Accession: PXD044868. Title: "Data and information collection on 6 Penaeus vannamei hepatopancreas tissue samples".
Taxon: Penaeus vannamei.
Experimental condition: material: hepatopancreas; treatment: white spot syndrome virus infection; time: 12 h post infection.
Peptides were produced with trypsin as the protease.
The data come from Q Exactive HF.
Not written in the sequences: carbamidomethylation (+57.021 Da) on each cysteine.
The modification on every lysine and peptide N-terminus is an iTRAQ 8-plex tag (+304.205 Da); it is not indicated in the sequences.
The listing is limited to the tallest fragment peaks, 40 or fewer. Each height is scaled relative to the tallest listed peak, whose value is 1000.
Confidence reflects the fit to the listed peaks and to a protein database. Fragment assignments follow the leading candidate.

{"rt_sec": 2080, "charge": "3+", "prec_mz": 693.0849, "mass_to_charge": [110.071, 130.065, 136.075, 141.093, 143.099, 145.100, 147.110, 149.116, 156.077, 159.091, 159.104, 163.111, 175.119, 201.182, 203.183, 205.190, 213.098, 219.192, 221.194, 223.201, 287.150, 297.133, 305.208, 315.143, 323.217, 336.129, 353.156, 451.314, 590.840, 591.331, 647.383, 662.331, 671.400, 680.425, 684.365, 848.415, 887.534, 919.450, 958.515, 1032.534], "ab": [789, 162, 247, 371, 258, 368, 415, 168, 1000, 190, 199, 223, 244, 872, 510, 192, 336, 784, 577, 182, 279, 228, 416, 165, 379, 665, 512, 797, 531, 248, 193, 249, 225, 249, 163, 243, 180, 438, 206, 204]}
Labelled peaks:
* 451.31 = y(1) +K
* 671.40 = y(3) +GY
* 590.84 = b(5)++
* 647.38 = b(6)++ +L
* 136.08 = imm Y
Peptide: QKEADLLGYK
Chance of being right: 90%
Formula: C73[13C]21H157N22[15N]3O26; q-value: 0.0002; Protein match: Peptidase M3A/M3B catalytic domain-containing protein (C7M84_019277, A0A3R7PE80); Precursor neutral mass: 2076.233 Da; Order not shown by the fragments: Q1-D5, G8-Y9